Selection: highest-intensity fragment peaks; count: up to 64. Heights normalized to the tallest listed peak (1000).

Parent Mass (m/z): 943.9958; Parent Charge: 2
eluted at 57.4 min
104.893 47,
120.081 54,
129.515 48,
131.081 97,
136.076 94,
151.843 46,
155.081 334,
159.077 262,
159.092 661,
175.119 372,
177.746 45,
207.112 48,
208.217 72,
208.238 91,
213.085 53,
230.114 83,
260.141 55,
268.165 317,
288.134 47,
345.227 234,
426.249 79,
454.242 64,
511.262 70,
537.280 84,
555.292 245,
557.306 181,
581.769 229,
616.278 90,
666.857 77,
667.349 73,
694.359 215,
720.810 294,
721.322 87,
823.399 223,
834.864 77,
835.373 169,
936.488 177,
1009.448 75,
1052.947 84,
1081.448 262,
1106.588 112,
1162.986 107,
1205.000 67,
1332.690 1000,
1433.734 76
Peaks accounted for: 175.119 y1+, 345.227 y3+, 557.306 y5+, 694.359 y6+, 823.399 y7+, 936.488 y8+, 1106.588 y10+, 1332.690 y12+, 666.857 y12++, 1433.734 y13+, 155.081 b2+, 268.165 b3+, 454.242 b4+, 555.292 b5+, 537.280 b5-H2O+, 426.249 a4+, 213.085 internal PD, 260.141 internal WT-CO, 288.134 internal WT, 159.092 immonium W
Peptide matches:
- [Delta:H(2)C(2)]-AGLWTPEAVIEHPDAVR | 85%
- anything else | 15%
Modifications: an acetaldehyde adduct on the N-terminus | Precursor error: +4.4 ppm | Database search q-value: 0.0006 | Protein match: S-methylmethionine--homocysteine S-methyltransferase BHMT2 (BHMT2, Q9H2M3) | Location: 41-57 | Protein's organism: Homo sapiens | Observed mass: 1885.977 Da

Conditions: Taxon: Homo sapiens. Sample conditions: run type: fraction series; material: kidney cortex biopsy, pooled; fraction: gel slice 16. The proteins had been digested by trypsin. Instrument used: Q Exactive HF.